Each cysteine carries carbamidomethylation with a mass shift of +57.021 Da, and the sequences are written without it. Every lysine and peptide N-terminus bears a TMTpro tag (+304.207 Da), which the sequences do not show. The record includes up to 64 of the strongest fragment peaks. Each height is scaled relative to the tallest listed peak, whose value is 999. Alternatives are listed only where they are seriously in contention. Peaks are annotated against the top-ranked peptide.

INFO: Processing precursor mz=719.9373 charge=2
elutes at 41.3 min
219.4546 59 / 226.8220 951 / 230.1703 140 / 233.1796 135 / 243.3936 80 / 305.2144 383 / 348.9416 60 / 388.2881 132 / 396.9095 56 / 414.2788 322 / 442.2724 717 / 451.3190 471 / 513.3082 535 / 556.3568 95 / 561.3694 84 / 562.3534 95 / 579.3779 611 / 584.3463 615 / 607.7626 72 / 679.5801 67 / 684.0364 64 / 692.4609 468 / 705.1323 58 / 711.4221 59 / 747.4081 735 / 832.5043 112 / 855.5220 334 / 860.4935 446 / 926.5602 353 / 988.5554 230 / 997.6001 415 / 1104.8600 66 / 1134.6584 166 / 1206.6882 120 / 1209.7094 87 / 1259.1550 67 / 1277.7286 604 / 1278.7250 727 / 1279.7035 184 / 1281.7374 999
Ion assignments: y1 +K (451.3190); y2 +Q (579.3779); y3 +I (692.4609); y4 +Y (855.5220); y5 +A (926.5602); y6 +A (997.6001); b1 +H (442.2724); b2 +A (513.3082); b3 +A (584.3463); b4 +Y (747.4081); b5 +I (860.4935); b6 +Q (988.5554); y2-H2O (561.3694); y2-NH3 (562.3534); a1 (414.2788); a3 (556.3568); precursor-NH3++ (711.4221); cleaved tag (305.2144)
Possible identities:
1. HAAYIQK [secure]
Chemical formula: C54[13C]14H109N13[15N]4O16
Monoisotopic mass: 1437.8589 Da
Precursor mass error: +0.8 ppm
Share of listed intensity explained: 58%
Bond coverage: 6 of 6
Order taken from the database: none

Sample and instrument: The proteins had been digested by trypsin. Analysis was carried out on Orbitrap Fusion Lumos.